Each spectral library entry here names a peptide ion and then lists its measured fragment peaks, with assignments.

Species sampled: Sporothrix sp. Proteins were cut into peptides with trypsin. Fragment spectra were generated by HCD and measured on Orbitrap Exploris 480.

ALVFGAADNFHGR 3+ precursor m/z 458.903
120.0809   92 <F immonium>;
127.0869   9;
129.1024   64;
130.0657   14;
130.0863   24;
133.0862   16;
136.0758   88;
141.1021   16;
143.0816   9;
143.1182   10;
147.1129   42;
155.0812   18;
155.1170   9;
156.0763   9;
157.1335   41 <a2>;
159.0916   25;
169.0962   11;
169.1337   9;
173.1285   18;
175.1192   54 <y1>;
183.1128   14;
183.1487   18;
185.1286   31 <b2>;
185.1641   11;
187.1445   12;
197.1275   13;
198.0877   25;
199.1076   11;
199.1812   9;
200.1396   29;
201.1229   23;
205.0984   11;
207.1127   13;
211.1450   9;
215.1389   17;
219.1501   11;
227.1017   8;
228.1342   11;
229.1163   11;
229.1563   10;
232.1420   9 <y2>;
235.1074   10;
244.1309   9;
244.1666   13;
245.1281   11;
246.1822   15;
266.1601   11;
284.1671   11;
302.1502   9;
317.1594   11;
344.2058   10;
345.2151   13;
347.2077   9;
430.2570   100;
533.2845   13;
560.3166   9;
599.3553   14;
630.3069   11 <y5>;
687.4070   9;
712.4330   10;
719.3663   16;
745.3315   10 <y6>;
816.3759   10 <y7>;
944.4258   12 <y9>
Confidence: very strong, 99%

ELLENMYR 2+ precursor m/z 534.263
120.0808   58;
129.0663   8;
129.1021   57;
130.0650   12;
130.0865   22;
136.0762   7 <Y immonium>;
147.1132   30;
158.0928   11 <y1-NH3>;
159.0913   29;
171.1127   41;
175.1189   42 <y1>;
181.0983   17;
191.0814   21;
197.1278   33;
199.1075   33;
199.1812   18;
209.0923   14;
215.1389   54 <a2>;
216.1374   16;
217.1340   43;
221.1290   8;
223.1566   13;
225.1228   9 <b2-H2O>;
234.1441   23;
243.1320   23 <b2>;
245.1294   24;
246.1570   15;
302.1516   7;
328.1675   10;
331.1631   8;
342.1306   12;
346.1464   57;
347.1566   13;
348.1887   23;
375.2002   16;
429.7460   18;
431.2399   40;
434.2350   43;
459.2344   50;
461.2738   10;
469.2178   8 <y3>;
474.2405   16;
483.2483   11;
490.2276   28;
525.2729   8;
578.3088   12;
581.3054   8;
583.2643   27 <y4>;
589.2902   8;
606.3057   45;
608.3428   38;
609.3386   17;
620.3168   67;
710.3541   8;
712.3065   38 <y5>;
719.3912   15;
721.3588   100;
731.3583   7;
825.3893   33 <y6>;
833.4329   10;
841.3898   20;
858.4862   10;
868.4301   75;
965.4890   12
Confidence: very strong, 98%